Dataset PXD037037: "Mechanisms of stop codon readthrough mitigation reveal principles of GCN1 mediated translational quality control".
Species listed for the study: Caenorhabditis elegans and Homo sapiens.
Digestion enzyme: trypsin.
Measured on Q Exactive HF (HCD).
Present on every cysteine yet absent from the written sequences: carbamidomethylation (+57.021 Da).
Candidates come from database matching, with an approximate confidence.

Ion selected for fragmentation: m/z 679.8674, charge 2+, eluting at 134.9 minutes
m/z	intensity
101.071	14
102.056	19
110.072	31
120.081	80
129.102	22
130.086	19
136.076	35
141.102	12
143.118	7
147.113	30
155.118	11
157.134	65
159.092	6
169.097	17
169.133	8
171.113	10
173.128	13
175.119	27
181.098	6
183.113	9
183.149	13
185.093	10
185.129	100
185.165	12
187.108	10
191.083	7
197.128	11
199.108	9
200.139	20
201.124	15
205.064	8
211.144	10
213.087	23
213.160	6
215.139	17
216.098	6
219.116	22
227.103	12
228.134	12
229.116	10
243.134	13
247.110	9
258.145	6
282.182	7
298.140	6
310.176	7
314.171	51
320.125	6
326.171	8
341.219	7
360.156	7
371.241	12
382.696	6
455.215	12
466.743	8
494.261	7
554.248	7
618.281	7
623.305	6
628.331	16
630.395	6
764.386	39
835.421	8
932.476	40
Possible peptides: {"ALELPAPLDEYK": "99%"}
Mods: none
Formula: C63H99N13O20
Calculated monoisotopic mass: 1357.7129 Da
Mass error: +5.4 ppm
Bond coverage: 8 of 11
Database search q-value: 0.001
Source protein: Glycine cleavage system P protein (gldc-1, Q21962)
Position in protein: 71-82
Taxon: Caenorhabditis elegans
Fragment annotation: imm E (102.056); y1-18 (129.102); y1-17 (130.086); imm Y (136.076); y1 (147.113); a2 (157.134); b2 (185.129); internal LPA (282.182); y2 (310.176); b3 (314.171); internal PLD (326.171); y6^2 (382.696); internal PLDE (455.215); y8^2 (466.743); internal PAPLD (494.261); y4 (554.248); internal PLDEY (618.281); internal PAPLDE (623.305); y6 (764.386); y7 (835.421); y8 (932.476)